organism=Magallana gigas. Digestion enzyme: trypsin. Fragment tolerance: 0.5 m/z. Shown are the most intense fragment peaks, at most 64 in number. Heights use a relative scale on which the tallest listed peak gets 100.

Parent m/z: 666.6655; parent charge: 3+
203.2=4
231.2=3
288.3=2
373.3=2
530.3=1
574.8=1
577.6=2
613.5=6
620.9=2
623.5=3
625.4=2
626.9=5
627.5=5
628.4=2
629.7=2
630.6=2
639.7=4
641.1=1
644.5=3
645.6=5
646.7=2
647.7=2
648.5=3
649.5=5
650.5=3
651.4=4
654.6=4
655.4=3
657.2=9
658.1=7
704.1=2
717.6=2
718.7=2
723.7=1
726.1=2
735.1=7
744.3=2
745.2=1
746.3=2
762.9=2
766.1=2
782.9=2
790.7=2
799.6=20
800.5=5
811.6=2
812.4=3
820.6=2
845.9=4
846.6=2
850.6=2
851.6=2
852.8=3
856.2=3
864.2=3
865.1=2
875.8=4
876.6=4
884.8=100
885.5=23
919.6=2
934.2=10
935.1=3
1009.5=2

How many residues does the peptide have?
Residues: 18.

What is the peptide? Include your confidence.
MVGLEDTVLENGIPM[+15.9949]HAR (0.99)

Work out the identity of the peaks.
mz,ion
856.2,y15²⁺
884.8,y16²⁺
934.2,y17²⁺
231.2,b2
645.6,b6
203.2,a2
799.6,y14²⁺ or b15-H2O²⁺
646.7,b6 M+1